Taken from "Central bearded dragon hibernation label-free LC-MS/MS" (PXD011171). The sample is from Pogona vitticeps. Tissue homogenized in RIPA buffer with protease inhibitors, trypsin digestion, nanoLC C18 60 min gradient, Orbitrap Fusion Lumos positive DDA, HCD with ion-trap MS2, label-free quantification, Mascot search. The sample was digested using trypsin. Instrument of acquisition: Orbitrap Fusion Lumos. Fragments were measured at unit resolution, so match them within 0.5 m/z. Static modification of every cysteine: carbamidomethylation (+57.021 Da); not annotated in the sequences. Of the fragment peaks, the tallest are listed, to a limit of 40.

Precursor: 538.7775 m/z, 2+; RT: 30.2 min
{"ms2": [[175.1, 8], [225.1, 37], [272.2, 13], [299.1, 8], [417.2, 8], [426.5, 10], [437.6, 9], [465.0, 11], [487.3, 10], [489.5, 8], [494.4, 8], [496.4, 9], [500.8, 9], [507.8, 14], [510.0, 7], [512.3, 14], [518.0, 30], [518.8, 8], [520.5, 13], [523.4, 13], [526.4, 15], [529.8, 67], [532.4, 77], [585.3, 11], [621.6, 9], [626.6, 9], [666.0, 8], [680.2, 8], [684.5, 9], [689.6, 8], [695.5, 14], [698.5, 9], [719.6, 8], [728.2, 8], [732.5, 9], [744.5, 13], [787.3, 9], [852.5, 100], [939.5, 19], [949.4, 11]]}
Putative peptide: HSPAVSPEPR (firm, 99%)
Mods: none; Formula: C46H73N15O15; Backbone bonds with an ion: 6 of 9; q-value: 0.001; Source protein: Chromosome alignment-maintaining phosphoprotein 1 (CHAMP1, A0A6J0STF8); Species: Pogona vitticeps; Precursor neutral mass: 1075.540 Da; Residues whose order the peaks leave open: P3-A4, S6-E8
Assigned peaks: 175.1 = y1, 272.2 = y2, 585.3 = y5, 684.5 = y6, 852.5 = y8, 939.5 = y9, 225.1 = b2, 787.3 = b8-H2O, 529.8 = parent-H2O 2+